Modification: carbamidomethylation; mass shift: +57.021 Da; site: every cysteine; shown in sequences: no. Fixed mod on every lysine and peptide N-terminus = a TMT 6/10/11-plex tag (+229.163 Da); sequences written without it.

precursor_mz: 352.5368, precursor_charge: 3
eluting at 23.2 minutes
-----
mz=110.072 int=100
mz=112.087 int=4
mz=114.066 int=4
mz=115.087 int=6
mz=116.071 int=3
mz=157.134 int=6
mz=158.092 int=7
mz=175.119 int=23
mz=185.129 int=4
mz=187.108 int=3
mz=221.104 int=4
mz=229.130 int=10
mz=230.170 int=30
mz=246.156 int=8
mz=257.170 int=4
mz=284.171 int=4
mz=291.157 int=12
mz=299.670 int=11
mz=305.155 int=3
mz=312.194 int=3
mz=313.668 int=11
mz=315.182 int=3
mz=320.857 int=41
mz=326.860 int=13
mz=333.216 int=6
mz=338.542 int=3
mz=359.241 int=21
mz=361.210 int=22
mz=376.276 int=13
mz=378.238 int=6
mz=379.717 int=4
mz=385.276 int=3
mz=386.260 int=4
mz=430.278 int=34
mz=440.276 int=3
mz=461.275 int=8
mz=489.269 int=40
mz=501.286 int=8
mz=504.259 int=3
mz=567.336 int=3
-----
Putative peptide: MQHAIAR
Estimated confidence: very high, 99%
PTMs: only the fixed ones | Formula: C42[13C]4H79N14[15N]O11S | Calculated mass: 1054.5909 Da | Mass error: -2.2 ppm | Organism: Mus musculus
Assignments:
mz,ion
110.07,imm H
112.09,imm R-NH3
157.13,internal AI-CO
158.09,y1-NH3
175.12,y1
185.13,internal AI
229.13,y2-NH3
230.17,whole tag
246.16,y2
284.17,y5²⁺
305.16,b3-NH3²⁺
313.67,b3²⁺
333.22,a1
359.24,y3
361.21,b1
430.28,y4
461.28,a2
489.27,b2
567.34,y5

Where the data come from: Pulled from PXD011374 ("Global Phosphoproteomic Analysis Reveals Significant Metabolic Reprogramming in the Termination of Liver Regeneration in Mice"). The sample was prepared from Mus musculus. Conditions of this sample: material: liver; extract: phosphopeptides (IMAC enrichment). Proteins were subjected to digestion with trypsin. Note that the data were acquired on Q Exactive Plus with HCD fragmentation.